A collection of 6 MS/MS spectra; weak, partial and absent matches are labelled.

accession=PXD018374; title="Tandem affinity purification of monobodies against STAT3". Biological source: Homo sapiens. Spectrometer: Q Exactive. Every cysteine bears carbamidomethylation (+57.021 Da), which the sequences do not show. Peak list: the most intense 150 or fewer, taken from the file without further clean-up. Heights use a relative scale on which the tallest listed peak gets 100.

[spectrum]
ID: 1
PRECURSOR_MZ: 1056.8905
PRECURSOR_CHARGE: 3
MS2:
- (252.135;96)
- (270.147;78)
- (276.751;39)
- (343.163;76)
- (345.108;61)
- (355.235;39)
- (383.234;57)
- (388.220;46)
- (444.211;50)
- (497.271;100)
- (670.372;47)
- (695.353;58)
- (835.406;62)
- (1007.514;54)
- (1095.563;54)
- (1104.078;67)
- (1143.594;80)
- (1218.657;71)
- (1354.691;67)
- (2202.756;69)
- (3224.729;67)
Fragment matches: no assignments
Matches: none found

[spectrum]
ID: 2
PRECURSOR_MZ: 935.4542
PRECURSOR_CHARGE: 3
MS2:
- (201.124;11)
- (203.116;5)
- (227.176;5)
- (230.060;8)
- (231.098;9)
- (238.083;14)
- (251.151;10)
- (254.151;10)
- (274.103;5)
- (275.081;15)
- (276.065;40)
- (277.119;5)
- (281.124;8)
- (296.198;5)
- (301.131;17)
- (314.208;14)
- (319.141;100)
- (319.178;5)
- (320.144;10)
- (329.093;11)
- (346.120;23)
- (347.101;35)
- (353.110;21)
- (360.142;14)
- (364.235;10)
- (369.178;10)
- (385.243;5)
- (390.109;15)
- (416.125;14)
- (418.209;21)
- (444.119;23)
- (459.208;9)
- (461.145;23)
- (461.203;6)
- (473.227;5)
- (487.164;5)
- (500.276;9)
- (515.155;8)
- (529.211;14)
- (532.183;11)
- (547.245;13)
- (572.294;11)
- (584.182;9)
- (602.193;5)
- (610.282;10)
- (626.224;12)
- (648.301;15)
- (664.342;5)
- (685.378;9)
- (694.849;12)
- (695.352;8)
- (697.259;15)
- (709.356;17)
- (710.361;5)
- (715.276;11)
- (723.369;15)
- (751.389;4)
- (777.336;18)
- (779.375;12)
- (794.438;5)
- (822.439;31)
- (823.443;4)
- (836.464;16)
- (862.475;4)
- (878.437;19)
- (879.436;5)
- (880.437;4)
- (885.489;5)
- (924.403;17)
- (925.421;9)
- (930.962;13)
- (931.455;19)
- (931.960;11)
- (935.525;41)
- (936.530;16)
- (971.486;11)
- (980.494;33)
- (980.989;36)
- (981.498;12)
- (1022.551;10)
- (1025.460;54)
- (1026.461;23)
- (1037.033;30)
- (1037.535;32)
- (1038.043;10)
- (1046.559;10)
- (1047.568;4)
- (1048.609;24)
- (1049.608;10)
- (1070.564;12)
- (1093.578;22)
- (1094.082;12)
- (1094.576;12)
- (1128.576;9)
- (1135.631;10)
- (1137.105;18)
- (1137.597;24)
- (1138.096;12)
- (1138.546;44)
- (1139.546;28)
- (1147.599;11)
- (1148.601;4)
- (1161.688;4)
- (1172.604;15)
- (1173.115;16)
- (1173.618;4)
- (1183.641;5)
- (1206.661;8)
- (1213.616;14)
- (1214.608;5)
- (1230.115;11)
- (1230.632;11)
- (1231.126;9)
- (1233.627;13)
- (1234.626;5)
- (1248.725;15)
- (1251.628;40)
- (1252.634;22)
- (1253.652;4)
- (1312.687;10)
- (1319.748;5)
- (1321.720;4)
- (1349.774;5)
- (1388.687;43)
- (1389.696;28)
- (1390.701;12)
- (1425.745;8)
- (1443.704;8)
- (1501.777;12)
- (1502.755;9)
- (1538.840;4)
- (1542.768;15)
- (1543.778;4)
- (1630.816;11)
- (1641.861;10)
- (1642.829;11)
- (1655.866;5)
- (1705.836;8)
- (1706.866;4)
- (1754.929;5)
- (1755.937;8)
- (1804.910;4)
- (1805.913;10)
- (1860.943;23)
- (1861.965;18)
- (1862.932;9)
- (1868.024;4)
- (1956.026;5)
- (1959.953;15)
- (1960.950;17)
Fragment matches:
  319.141 y2
  1025.460 y8
  1138.546 y9
  1388.687 y11
  1251.628 y10
  276.065 internal-CD
  980.989 y16++ 13C
  347.101 internal-CDA
  980.494 y16++
  1037.535 y17++ 13C
  1037.033 y17++
  1139.546 y9 13C
  1389.696 y11 13C
  1137.597 y19++ 13C
  461.145 b4
  346.120 b3
  444.119 b4-NH3
  1026.461 y8 13C
  1093.578 y18++
  1252.634 y10 13C
  418.209 y3
  931.455 y15++ 13C
  777.336 y6
  1137.105 y19++
  1960.950 y16 13C
  924.403 y7
  301.131 y2-H2O
  1173.115 y20++ 13C
  1172.604 y20++
  275.081 internal-NC
  1959.953 y16
  390.109 internal-NCD
  648.301 y5
  314.208 internal-SLI
  360.142 internal-TEE
  1233.627 y10-H2O
  930.962 y15++
  547.245 y4
  1094.082 y18++ 13C
  1390.701 y11 13C2
  1138.096 y19++ 13C2
  981.498 y16++ 13C2
  1094.576 y18++ 13C2
  1501.777 y12
  694.849 y11++
  329.093 b3-NH3
  931.960 y15++ 13C2
  715.276 b7-NH3
  1230.115 y21++
  1230.632 y21++ 13C
  201.124 internal-SL
  532.183 b5
  1630.816 y13
  971.486 y16-H2O++
  251.151 internal-LH
  364.235 internal-LHL
  1038.043 y17++ 13C2
  320.144 y2 13C
  459.208 internal-VTEE
  231.098 internal-TE
  925.421 y7 13C
  1862.932 b17-H2O
  1231.126 y21++ 13C2
  515.155 b5-NH3
  695.352 y11++ 13C
  277.119 internal-FE
  1234.626 y10-H2O 13C
  274.103 internal-DAS
  296.198 internal-SLI-H2O
  227.176 internal-LI
  385.243 internal-ASLI
  602.193 b6-NH3
  473.227 internal-TEEL
  1173.618 y20++ 13C2
  1253.652 y10 13C2
  751.389 y12++
Matches:
  ANCDASLIVTEELHLITFETEVYH - high, 99%
Modified residues: only the fixed ones
Calculated monoisotopic mass: 2803.3375 Da
Explained intensity: 64%
Bonds covered: 19 of 23
From protein: Signal transducer and activator of transcription 3 (STAT3, P40763)
Location: 424-447

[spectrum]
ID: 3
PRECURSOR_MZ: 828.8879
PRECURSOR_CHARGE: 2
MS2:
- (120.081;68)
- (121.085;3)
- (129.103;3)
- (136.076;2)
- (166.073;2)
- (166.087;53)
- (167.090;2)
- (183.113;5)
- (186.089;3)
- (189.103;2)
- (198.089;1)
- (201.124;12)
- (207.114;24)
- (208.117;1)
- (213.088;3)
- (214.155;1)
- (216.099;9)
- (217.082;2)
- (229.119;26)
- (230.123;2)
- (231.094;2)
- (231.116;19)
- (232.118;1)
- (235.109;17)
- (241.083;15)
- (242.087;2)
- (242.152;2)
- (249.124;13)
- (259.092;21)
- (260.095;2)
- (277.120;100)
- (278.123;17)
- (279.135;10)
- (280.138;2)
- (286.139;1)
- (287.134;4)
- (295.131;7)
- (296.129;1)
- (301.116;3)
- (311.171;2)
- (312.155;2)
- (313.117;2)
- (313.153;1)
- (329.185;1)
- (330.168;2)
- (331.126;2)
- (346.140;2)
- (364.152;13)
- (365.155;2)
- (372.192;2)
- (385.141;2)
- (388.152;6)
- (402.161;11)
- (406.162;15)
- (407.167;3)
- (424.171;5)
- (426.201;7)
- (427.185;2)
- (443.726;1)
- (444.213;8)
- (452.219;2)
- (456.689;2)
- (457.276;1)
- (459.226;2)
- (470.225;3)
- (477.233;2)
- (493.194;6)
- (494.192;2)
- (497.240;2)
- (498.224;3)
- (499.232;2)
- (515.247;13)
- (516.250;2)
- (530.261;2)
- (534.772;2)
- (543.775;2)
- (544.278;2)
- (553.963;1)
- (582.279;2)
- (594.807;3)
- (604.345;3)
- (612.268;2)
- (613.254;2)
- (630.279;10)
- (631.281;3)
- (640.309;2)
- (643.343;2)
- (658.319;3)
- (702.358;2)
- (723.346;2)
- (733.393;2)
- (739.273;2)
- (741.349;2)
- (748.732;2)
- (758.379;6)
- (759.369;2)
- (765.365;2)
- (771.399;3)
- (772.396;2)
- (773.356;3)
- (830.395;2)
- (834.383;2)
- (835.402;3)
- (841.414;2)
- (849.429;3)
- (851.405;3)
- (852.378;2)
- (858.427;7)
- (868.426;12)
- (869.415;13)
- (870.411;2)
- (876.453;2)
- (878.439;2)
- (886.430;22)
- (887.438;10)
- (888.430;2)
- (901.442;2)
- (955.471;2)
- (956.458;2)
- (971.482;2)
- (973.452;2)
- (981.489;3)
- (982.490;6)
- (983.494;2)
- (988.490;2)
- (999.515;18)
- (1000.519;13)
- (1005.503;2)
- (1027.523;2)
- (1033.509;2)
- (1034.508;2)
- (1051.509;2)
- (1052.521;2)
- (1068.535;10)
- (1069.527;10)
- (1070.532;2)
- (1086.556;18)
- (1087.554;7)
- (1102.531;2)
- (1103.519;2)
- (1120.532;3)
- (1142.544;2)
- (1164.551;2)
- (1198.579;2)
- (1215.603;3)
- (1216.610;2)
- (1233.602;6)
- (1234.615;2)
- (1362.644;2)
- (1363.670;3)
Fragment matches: no assignments
Matches: no confident match

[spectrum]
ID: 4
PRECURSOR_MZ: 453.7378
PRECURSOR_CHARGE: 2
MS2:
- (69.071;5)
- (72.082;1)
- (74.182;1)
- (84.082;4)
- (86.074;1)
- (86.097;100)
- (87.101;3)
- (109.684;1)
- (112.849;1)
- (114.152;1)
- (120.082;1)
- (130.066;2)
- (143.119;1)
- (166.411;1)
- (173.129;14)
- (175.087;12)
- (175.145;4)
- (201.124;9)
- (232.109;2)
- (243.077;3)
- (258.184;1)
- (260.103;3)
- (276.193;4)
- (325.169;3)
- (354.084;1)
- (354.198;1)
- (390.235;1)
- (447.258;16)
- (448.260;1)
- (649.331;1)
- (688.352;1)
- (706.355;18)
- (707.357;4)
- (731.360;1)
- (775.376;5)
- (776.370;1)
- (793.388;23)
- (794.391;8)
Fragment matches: no assignments
Matches: none found

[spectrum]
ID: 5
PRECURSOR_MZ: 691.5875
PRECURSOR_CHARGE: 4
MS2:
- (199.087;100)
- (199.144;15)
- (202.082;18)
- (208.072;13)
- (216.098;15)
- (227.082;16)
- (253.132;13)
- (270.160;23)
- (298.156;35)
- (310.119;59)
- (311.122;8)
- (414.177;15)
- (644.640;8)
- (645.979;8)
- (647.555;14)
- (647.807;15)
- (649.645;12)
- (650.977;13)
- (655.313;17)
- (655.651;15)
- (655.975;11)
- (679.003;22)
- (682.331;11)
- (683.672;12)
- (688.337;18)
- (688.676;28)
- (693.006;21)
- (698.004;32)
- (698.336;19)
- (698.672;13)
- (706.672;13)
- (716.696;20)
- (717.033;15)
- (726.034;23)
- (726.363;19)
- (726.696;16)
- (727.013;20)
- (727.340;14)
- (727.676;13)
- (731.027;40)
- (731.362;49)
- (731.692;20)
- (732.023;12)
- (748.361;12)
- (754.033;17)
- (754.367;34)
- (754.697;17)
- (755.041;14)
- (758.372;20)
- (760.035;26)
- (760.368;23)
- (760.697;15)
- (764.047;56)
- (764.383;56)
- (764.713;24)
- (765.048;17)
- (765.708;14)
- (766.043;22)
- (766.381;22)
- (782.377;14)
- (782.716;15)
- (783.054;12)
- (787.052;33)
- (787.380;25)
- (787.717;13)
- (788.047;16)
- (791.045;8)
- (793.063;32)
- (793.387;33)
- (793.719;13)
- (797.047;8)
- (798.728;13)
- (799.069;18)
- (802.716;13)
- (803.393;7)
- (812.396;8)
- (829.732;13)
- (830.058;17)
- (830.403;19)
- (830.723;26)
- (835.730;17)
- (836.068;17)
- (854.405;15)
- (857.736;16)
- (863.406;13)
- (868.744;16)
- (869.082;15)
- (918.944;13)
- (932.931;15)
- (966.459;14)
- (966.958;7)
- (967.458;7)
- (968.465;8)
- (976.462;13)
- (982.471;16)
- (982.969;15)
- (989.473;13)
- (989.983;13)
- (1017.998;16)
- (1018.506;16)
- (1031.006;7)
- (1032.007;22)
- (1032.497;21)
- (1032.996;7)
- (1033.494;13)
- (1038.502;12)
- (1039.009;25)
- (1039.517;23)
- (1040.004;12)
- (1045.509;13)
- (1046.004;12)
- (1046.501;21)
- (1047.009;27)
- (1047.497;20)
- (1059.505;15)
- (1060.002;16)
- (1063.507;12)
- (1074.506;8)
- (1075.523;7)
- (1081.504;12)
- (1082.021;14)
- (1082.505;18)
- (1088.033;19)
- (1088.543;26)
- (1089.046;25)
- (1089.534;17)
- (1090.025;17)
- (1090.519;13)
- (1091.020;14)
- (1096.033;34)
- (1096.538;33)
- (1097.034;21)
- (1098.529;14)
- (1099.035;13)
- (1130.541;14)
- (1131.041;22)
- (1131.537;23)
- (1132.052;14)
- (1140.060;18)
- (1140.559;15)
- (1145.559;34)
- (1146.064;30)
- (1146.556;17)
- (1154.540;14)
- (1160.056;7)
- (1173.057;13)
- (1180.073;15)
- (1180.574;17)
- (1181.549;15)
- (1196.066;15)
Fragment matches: no assignments
Matches: unassigned

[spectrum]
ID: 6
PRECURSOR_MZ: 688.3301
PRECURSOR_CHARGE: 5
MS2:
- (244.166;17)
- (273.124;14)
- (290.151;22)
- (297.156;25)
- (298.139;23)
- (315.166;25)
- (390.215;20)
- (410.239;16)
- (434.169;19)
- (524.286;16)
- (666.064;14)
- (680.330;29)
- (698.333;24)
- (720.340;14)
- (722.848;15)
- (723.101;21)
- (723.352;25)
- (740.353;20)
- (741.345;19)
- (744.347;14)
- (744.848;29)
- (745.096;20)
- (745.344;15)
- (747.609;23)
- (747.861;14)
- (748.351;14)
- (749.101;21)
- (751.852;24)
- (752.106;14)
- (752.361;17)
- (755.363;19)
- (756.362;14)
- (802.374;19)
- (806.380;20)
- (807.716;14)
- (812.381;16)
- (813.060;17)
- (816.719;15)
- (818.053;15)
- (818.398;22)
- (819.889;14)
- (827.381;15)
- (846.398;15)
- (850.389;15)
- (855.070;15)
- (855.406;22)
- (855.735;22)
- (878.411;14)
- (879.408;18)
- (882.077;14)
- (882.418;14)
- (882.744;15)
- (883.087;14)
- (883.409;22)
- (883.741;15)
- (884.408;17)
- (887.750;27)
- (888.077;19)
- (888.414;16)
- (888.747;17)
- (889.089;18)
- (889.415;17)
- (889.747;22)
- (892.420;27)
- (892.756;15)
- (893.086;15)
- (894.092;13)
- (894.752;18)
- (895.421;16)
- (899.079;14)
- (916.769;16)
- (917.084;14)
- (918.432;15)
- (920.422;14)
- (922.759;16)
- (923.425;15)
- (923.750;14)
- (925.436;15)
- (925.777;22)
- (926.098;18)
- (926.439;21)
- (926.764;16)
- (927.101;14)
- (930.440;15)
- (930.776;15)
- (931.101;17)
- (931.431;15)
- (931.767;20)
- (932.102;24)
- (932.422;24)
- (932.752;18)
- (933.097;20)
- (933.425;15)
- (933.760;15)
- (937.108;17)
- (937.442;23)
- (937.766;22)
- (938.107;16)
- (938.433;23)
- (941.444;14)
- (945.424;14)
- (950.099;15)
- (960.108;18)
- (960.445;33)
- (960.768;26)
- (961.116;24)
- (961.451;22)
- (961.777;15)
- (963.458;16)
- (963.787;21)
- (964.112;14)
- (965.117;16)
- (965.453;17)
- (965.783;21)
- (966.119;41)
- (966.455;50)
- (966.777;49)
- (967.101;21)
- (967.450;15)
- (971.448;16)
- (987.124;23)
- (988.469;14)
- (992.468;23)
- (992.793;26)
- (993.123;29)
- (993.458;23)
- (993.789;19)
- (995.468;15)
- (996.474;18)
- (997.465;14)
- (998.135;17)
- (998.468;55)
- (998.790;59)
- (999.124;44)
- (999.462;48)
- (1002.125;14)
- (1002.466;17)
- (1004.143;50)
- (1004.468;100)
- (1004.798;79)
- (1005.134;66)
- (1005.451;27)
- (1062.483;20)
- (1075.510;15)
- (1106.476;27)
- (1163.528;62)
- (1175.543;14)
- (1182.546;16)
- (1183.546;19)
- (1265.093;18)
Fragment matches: no assignments
Matches: unidentified